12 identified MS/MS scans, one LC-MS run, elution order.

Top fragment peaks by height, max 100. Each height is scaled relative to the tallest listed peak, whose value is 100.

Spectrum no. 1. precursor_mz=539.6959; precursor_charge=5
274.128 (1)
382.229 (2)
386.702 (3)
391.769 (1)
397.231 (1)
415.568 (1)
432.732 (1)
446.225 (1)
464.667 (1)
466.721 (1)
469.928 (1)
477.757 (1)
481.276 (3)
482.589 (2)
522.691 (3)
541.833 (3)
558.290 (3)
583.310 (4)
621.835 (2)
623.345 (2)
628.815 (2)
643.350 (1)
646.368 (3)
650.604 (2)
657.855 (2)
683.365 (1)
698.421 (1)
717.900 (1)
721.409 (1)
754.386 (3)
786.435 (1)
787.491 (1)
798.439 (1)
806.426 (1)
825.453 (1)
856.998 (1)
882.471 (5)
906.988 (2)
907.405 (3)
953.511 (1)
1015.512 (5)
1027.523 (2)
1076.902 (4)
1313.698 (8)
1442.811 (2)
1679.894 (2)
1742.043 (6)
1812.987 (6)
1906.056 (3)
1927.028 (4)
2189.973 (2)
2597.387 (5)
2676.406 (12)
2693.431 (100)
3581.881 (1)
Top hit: PKRKAEGDAKGDKAKVKDEPQRRS
Confidence in the match: fairly confident, 90%
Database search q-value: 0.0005; Organism: Rattus norvegicus
Labelled peaks: 386.702: y6++; 432.732: b8-H2O++; 481.276: y12+++; 621.835: y10++; 643.350: y5; 717.900: b14-H2O++; 721.409: y12++; 754.386: y6-H2O; 798.439: y14-H2O++; 882.471: b8; 906.988: y16++; 953.511: b9; 1015.512: y8; 1313.698: y11; 1679.894: b16; 1812.987: y16; 1906.056: b18-NH3; 2597.387: y23

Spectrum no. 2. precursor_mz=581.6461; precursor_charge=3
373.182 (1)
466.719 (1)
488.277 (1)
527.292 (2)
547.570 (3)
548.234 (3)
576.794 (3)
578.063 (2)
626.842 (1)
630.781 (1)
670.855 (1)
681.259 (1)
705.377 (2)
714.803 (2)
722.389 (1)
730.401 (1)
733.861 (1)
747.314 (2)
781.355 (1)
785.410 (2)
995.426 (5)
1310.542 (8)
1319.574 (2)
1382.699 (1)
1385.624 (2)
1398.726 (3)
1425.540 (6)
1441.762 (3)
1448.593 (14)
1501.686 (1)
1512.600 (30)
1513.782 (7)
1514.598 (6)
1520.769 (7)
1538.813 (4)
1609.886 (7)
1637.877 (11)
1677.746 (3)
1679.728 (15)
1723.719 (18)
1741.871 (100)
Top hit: TKDKSAAQKNKGPSPVS
Confidence in the match: fairly confident, 90%
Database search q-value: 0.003; Organism: Rattus norvegicus
Labelled peaks: 785.410: y8; 1441.762: b14; 1513.782: y15; 1538.813: b15; 1609.886: a16; 1637.877: b16

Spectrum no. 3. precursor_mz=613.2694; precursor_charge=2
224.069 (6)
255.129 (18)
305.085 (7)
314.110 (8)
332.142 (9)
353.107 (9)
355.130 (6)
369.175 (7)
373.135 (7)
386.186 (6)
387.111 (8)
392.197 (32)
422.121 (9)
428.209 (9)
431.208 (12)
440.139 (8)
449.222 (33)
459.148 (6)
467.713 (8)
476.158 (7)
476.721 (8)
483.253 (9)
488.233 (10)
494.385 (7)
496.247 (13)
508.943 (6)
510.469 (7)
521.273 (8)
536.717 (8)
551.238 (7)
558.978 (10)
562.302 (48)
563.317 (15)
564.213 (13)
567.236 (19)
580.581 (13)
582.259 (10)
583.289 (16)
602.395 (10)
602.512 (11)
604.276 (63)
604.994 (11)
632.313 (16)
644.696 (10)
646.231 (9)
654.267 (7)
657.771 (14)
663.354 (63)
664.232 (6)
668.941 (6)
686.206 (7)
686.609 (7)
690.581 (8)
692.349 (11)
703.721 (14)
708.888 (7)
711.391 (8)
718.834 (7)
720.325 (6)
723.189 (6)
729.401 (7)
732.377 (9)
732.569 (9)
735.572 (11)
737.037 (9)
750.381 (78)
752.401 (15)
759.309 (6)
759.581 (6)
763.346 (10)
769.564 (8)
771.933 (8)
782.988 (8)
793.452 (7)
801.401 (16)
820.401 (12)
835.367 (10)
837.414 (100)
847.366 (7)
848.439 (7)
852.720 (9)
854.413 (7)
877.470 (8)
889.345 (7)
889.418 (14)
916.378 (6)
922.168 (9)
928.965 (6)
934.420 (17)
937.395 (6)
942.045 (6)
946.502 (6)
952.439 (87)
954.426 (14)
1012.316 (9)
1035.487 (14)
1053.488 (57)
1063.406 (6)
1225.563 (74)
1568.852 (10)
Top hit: GDTDSSTLGHHV
Confidence in the match: confident, 99%
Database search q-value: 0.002; Organism: Rattus norvegicus
Labelled peaks: 332.142: int GHH; 392.197: y3; 431.208: y4-H2O; 449.222: y4; 467.713: y9-H2O++; 476.158: b5; 476.721: y9++; 562.302: y5; 646.231: b7-H2O; 663.354: y6; 664.232: b7; 732.377: y7-H2O; 750.381: y7; 759.309: b8-H2O; 837.414: y8; 934.420: y9-H2O; 952.439: y9; 1035.487: y10-H2O; 1053.488: y10

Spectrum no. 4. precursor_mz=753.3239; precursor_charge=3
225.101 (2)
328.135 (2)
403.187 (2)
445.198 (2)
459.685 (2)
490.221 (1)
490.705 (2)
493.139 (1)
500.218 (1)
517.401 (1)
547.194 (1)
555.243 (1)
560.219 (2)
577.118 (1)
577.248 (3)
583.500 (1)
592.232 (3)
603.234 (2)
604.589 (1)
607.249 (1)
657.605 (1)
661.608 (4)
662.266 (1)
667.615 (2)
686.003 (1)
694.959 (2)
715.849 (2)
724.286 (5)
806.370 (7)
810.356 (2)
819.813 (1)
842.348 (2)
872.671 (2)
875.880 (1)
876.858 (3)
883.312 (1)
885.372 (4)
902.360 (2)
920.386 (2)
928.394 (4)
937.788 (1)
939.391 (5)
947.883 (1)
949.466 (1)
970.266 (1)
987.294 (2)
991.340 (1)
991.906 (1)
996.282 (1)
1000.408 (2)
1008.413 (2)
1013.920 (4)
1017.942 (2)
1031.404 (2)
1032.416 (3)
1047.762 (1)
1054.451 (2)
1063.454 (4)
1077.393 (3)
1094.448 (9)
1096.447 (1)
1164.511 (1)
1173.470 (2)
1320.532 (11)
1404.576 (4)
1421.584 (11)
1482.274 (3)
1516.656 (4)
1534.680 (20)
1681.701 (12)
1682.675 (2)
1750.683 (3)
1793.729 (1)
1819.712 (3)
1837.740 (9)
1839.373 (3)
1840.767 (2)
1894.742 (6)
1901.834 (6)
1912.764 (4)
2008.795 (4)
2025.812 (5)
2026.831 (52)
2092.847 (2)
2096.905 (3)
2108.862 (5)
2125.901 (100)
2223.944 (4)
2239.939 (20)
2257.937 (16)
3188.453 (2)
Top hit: SHPQKDDGDNPETIM[Oxidation]SSGNVN
Confidence in the match: confident, 99%
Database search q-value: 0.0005; Organism: Rattus norvegicus
Labelled peaks: 225.101: b2; 403.187: y4; 490.221: y5; 490.705: b9++; 560.219: y6-NH3; 577.248: y6; 724.286: y7; 875.880: b16-H2O++; 928.394: b17++; 947.883: b18-H2O++; 1008.413: y19-H2O++; 1013.920: b19++; 1054.451: b20-H2O++; 1063.454: b20++; 1077.393: b10-NH3; 1094.448: b10; 1164.511: y11; 1173.470: b11-H2O; 1320.532: b12; 1404.576: b13-NH3; 1421.584: b13; 1516.656: b14-H2O; 1534.680: b14; 1681.701: b15; 1750.683: b16-H2O; 1837.740: b17-H2O; 1894.742: b18-H2O; 1912.764: b18; 2008.795: b19-H2O; 2026.831: b19; 2108.862: b20-NH3; 2125.901: b20; 2257.937: precursor

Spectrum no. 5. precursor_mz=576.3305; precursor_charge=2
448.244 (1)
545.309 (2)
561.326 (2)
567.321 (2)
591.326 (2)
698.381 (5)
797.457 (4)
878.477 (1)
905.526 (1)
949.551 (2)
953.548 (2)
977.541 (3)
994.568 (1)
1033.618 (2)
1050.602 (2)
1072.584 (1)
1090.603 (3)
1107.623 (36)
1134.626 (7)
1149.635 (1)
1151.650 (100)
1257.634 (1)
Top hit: TPRVHISSVR
Confidence in the match: fairly confident, 90%
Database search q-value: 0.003; Organism: Rattus norvegicus
Labelled peaks: 448.244: y4; 561.326: y5; 567.321: precursor-H2O++; 591.326: b5; 698.381: y6; 797.457: y7; 878.477: b8; 949.551: a9; 953.548: y8; 977.541: b9; 1050.602: y9; 1151.650: precursor

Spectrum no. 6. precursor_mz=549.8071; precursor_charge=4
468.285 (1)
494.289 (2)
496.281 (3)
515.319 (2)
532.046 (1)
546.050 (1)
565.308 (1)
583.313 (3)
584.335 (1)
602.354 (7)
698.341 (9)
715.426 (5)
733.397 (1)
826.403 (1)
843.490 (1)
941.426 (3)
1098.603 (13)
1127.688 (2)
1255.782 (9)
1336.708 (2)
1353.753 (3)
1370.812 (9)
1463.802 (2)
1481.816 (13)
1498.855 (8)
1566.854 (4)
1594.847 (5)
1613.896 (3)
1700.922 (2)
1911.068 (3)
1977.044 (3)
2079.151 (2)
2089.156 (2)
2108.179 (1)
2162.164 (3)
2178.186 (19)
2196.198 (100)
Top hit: [Acetyl]-SRPLSDQDKRKQISVRGLA
Confidence in the match: confident, 99%
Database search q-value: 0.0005; Organism: Rattus norvegicus
Labelled peaks: 468.285: a4; 496.281: b4; 515.319: y5; 565.308: b5-H2O; 583.313: b5; 584.335: y6-H2O; 602.354: y6; 698.341: b6; 715.426: y7; 826.403: b7; 843.490: y8; 941.426: b8; 1098.603: precursor++; 1127.688: y10; 1255.782: y11; 1336.708: b11-NH3; 1370.812: y12; 1498.855: y13; 1566.854: a13; 1594.847: b13; 1613.896: y14; 1700.922: y15; 1911.068: y17; 1977.044: b17-NH3; 2089.156: b18-H2O; 2196.198: precursor

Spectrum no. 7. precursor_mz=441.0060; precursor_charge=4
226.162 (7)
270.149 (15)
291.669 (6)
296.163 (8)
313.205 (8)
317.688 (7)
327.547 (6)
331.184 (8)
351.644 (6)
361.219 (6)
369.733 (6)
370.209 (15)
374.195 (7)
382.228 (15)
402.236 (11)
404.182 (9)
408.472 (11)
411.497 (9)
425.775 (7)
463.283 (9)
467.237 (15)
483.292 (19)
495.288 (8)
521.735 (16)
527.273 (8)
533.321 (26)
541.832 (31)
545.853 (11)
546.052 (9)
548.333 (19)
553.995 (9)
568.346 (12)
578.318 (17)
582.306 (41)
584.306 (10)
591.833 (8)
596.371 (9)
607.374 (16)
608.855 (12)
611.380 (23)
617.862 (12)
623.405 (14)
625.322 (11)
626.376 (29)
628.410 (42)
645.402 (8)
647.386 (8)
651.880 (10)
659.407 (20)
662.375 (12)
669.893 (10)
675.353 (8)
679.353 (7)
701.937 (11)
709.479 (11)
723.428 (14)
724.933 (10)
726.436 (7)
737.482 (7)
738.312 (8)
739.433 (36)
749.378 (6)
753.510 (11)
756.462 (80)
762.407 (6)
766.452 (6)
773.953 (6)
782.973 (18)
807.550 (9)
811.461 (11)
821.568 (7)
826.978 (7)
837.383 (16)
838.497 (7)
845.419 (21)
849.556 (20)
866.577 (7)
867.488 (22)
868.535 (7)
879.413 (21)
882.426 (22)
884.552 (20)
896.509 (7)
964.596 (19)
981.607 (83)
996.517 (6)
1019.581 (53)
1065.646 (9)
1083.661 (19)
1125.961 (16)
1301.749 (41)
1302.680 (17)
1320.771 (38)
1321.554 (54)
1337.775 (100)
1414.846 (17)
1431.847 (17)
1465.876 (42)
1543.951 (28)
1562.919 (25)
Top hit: TPPKSPATPKQLRLIN
Confidence in the match: confident, 99%
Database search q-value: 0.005; Organism: Rattus norvegicus
Labelled peaks: 296.163: b3; 331.184: b7-H2O++; 495.288: int PATPK; 533.321: y9-NH3++; 541.832: y9++; 553.995: y15+++; 568.346: y10-H2O++; 578.318: int PPKSPA; 611.380: y5-NH3; 628.410: y5; 679.353: b7; 724.933: y13-NH3++; 739.433: y6-NH3; 756.462: y6; 762.407: b8-H2O; 884.552: y7; 964.596: y8-NH3; 981.607: y8; 1065.646: y9-NH3; 1320.771: y12-NH3; 1337.775: y12; 1465.876: y13; 1562.919: y14

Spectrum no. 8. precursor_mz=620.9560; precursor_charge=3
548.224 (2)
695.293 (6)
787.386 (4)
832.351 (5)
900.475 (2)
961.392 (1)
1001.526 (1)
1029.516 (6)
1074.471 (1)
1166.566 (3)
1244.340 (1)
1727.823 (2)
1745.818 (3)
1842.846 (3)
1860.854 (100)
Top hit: [Acetyl]-ASTRSIELEHFEERD
Confidence in the match: fairly confident, 90%
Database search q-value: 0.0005; Organism: Rattus norvegicus
Labelled peaks: 548.224: y4; 695.293: y5; 787.386: b7; 832.351: y6; 900.475: b8; 961.392: y7; 1001.526: a9; 1029.516: b9; 1074.471: y8; 1166.566: b10; 1727.823: b14; 1860.854: precursor

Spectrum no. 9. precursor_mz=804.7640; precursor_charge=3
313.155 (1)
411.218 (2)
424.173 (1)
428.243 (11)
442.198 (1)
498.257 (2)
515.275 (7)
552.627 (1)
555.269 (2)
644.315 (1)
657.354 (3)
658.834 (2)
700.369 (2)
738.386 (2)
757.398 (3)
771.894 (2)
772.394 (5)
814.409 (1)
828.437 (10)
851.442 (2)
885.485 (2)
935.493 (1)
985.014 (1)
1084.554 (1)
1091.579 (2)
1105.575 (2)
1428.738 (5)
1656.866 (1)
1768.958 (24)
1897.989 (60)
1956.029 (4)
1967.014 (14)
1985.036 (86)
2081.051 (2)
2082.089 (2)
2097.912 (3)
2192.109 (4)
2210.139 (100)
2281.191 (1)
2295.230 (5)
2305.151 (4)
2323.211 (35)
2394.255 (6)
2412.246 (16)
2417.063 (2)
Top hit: SPRRLSNVSSSGSINLLESPQLA
Confidence in the match: fairly confident, 90%
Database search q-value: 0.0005; Organism: Rattus norvegicus
Labelled peaks: 411.218: y4-NH3; 428.243: y4; 498.257: y5-NH3; 515.275: y5; 644.315: y6; 757.398: y7; 771.894: b15++; 828.437: b16++; 1084.554: b10; 1105.575: b21++; 1428.738: b14; 1768.958: b17; 1897.989: b18; 1967.014: b19-H2O; 1985.036: b19; 2082.089: b20; 2192.109: b21-H2O; 2210.139: b21; 2295.230: a22; 2305.151: b22-H2O; 2323.211: b22; 2412.246: precursor

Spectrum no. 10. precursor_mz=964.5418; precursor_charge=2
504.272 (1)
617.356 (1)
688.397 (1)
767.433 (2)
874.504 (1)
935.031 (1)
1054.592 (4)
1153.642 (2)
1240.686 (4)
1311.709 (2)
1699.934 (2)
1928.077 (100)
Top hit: LDKFLASVSTVLTSKYR
Confidence in the match: fairly confident, 90%
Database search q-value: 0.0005
Labelled peaks: 504.272: b4; 617.356: b5; 688.397: b6; 767.433: y6; 874.504: b8; 1054.592: y9; 1153.642: y10; 1240.686: y11; 1311.709: y12; 1699.934: y15; 1928.077: precursor

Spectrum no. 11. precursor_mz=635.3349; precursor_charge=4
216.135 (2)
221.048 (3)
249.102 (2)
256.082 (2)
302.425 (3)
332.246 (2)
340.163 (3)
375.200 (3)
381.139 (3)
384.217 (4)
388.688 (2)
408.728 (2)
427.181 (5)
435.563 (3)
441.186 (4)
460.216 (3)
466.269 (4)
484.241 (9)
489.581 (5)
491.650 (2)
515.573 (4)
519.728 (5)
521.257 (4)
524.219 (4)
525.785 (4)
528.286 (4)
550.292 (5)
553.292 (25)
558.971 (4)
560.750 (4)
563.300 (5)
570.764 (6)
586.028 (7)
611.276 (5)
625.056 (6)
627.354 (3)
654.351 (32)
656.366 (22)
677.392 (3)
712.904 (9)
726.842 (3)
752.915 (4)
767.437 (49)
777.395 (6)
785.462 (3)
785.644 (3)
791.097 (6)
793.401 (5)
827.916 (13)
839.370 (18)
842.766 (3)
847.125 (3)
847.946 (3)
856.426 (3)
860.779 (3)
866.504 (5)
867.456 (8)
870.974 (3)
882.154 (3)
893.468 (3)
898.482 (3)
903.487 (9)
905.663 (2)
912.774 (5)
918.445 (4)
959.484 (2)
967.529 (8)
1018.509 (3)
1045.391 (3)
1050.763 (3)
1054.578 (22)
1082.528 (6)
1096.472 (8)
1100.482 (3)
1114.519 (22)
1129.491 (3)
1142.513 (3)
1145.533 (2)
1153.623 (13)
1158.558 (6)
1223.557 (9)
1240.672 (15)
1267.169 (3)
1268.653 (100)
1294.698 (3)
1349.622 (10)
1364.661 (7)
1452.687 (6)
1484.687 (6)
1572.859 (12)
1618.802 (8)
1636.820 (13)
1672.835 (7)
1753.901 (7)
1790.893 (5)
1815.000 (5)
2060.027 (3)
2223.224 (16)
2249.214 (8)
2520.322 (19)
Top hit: PAM[Oxidation]HASLDKFLASVSTVLTSKYR
Confidence in the match: confident, 99%
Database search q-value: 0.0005
Labelled peaks: 216.135: int SK; 384.217: y6++; 466.269: y3; 484.241: b9++; 524.219: b5; 553.292: y4; 611.276: b6; 654.351: y5; 656.366: y12++; 712.904: y13++; 767.437: y6; 777.395: b15-H2O++; 827.916: b16-H2O++; 839.370: b8; 866.504: y7; 967.529: y8; 1054.578: y9; 1096.472: b10-H2O; 1114.519: b10; 1153.623: y10; 1240.672: y11; 1294.698: y12-NH3; 1484.687: b14; 1672.835: b16; 1753.901: b17-H2O; 1815.000: y16; 2223.224: y20

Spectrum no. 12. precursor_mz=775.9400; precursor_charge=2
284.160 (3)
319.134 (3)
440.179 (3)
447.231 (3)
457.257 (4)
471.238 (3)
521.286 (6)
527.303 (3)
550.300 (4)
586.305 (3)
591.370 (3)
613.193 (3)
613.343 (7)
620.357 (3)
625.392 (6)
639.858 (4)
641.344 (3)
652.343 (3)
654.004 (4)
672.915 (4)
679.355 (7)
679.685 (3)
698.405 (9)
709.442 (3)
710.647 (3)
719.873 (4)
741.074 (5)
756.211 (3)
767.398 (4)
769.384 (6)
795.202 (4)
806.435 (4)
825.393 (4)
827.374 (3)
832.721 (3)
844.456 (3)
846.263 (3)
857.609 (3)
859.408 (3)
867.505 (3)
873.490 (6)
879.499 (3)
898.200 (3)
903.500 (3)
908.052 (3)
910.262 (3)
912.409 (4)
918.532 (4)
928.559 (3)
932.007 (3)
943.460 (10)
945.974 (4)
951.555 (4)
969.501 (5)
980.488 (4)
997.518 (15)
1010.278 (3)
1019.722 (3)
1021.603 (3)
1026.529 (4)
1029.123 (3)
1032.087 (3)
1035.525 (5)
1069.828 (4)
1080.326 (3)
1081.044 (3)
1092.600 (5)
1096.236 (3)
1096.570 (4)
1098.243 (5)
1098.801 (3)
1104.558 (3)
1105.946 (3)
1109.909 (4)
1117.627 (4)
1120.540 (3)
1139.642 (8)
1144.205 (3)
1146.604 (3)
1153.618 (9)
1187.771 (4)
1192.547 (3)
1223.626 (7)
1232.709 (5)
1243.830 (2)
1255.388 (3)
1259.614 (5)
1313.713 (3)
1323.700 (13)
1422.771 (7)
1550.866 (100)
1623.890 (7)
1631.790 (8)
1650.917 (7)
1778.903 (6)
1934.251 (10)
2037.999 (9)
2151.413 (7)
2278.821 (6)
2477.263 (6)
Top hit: KVVAGVASALAHKYH
Confidence in the match: confident, 99%
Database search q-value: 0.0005
Labelled peaks: 319.134: y2; 447.231: y3; 625.392: b7; 698.405: b14++; 767.398: precursor-NH3++; 879.499: b10-NH3; 980.488: y9-NH3; 997.518: y9; 1096.570: y10; 1153.618: y11; 1232.709: b13; 1323.700: y13; 1422.771: y14; 1550.866: precursor

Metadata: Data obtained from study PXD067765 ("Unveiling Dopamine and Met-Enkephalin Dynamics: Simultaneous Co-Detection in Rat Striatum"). Material from Rattus norvegicus was analysed. Released neuropeptides captured on C18 microbeads placed on striatal slices, eluted and analysed by nanoLC-nanoESI-TIMS-MS/MS on a Bruker timsTOF Pro 2. These are peptides measured without any protease digest. The experiment used timsTOF Pro 2 as its mass spectrometer.